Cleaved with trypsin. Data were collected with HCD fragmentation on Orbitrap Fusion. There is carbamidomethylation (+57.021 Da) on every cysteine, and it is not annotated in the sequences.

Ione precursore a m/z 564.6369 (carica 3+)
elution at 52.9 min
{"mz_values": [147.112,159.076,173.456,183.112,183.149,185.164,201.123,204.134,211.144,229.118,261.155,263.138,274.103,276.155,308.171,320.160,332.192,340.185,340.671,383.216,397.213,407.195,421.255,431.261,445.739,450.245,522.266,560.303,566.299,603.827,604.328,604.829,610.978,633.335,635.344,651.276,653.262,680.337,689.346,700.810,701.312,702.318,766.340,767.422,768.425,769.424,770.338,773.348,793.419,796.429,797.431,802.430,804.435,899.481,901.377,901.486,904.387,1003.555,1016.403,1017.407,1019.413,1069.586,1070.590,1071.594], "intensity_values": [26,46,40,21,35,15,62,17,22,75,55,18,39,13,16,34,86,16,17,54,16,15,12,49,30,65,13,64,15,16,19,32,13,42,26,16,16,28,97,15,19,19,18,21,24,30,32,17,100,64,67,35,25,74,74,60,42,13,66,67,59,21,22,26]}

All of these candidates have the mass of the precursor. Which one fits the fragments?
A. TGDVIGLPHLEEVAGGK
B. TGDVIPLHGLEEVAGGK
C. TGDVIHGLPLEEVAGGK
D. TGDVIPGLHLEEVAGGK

Option C: TGDVIHGLPLEEVAGGK.

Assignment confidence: high, 99%
Interpreted peaks:
147.112	y(1)
204.134	y(2)
261.155	y(3)
332.192	y(4)
431.261	y(5)
560.303	y(6)
689.346	y(7)
802.430	y(8)
899.481	y(9)
450.245	y(9)^2+
1069.586	y(11)
603.827	y(12)^2+
767.422	y(15)^2+
159.076	b(2)
274.103	b(3)
680.337	b(7)
340.671	b(7)^2+
793.419	b(8)
397.213	b(8)^2+
445.739	b(9)^2+
1003.555	b(10)
308.171	int IHG
340.185	int PLE
421.255	int IHGL
604.328	y(12)^2+ M+1
1070.590	y(11) M+1
1071.594	y(11) M+2
Probable co-eluting peptide: IDMSEFMEK (2+, m/z 565.25): b(2) 229.118, y(2) 276.155, y(3) 407.195, y(6) 770.338, y(7) 901.377, y(8) 1016.403